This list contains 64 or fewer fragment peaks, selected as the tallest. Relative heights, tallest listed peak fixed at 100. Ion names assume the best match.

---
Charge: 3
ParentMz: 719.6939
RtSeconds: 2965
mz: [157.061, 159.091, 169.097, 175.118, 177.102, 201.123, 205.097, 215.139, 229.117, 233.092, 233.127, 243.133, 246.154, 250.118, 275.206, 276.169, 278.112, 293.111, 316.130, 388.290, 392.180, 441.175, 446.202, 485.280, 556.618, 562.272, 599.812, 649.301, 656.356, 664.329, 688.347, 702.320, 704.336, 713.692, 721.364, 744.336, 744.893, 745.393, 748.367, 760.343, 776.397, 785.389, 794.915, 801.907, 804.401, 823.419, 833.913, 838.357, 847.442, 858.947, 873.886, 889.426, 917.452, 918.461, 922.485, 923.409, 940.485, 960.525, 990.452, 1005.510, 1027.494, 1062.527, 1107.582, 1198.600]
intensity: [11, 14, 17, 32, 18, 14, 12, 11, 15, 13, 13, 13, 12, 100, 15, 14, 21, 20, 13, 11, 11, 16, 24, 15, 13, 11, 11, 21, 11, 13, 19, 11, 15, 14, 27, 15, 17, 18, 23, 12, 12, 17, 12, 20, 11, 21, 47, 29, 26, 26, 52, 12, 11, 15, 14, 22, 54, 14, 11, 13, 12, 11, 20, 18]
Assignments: 250.118: a2+, 275.206: y2+, 278.112: b2+, 388.290: y3+, 392.180: internal YEV, 441.175: b3+, 688.347: y13++, 713.692: p-H2O+++, 744.893: y14++, 745.393: y14++ iso1, 804.401: y7+, 858.947: y16++, 940.485: y17++, 990.452: y9+
Sequence: NYYEVLGVTKDAGDEDLKK, probability 0.90
Modified residues: none
Mass error: -1.8 ppm
Backbone bonds with an ion: 8 of 18
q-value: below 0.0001
Protein's organism: Homo sapiens
Order not shown by the fragments: N1-Y2, E4-V5, G7-K10, D11-A12, G13-D16

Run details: Biological source: Homo sapiens. Sample details: strain: HEK293; material: cell lysate; extract: GFP-Trap affinity pull-down. Protein digestion was performed with trypsin. MS instrument: Q Exactive HF-X | fragmentation: HCD.